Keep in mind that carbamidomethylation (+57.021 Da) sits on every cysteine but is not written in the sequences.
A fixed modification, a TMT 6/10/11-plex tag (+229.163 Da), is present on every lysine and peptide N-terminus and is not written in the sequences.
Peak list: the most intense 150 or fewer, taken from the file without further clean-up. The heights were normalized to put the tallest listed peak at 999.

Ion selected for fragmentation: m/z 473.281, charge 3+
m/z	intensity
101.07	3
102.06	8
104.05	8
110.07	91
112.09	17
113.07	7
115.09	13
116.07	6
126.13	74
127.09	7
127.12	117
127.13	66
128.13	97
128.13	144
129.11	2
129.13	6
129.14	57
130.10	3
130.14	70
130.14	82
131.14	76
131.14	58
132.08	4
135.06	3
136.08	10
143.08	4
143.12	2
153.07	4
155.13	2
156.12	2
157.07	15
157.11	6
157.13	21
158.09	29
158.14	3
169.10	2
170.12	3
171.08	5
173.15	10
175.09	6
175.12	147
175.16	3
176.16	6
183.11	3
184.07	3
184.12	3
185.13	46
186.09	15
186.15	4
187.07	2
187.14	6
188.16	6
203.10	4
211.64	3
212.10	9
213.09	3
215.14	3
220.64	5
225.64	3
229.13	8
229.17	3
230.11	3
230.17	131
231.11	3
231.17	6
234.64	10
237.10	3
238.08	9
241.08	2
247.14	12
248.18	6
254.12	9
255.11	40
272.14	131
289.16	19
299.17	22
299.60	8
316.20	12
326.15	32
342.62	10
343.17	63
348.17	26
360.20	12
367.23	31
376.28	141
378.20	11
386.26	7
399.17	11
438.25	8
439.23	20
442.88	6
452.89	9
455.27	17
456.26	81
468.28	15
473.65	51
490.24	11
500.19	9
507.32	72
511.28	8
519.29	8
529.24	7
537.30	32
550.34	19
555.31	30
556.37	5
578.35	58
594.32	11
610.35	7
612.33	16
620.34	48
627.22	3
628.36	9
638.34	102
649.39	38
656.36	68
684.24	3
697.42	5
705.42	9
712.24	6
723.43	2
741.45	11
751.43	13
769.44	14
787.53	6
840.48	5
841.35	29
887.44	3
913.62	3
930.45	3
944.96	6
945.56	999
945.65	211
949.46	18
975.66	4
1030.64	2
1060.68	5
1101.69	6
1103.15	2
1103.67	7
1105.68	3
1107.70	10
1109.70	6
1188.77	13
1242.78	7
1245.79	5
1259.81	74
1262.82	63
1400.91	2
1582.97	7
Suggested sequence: HTSTLAAMK, 99%
Modified residues: only the fixed ones; Elemental formula: C56[13C]8H110N14[15N]2O17S; Theoretical neutral mass: 1416.8165 Da; Intensity explained: 40%; Backbone bonds with an ion: 8 of 8; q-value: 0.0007; Order not shown by the fragments: none
Ions assigned: y1 = 376.28, y2 = 507.32, y3 = 578.35, y4 = 649.39, b1 = 367.23, b1++ = 184.12, b2 = 468.28, b2++ = 234.64, b3 = 555.31, b4 = 656.36, b5 = 769.44, b6 = 840.48, b7++ = 456.26, b2-H2O++ = 225.64, b3-H2O = 537.30, b4-H2O = 638.34, b5-H2O = 751.43, a4 = 628.36, a5 = 741.45, imm(M) = 104.05, imm(H) = 110.07, intact tag = 230.17, tag reporter = 126.13, tag reporter = 127.12, tag reporter = 127.13, tag reporter = 128.13, tag reporter = 128.13, tag reporter = 129.13, tag reporter = 129.14, tag reporter = 130.14, tag reporter = 130.14, tag reporter = 131.14, tag reporter = 131.14, intact tag 13C = 231.17

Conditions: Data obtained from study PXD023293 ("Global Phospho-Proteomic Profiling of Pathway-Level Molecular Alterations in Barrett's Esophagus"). organism=Homo sapiens. The protein sample was treated with trypsin for digestion. These spectra were measured on Q Exactive HF-X. Note that fragments of known charge are reported as if singly charged.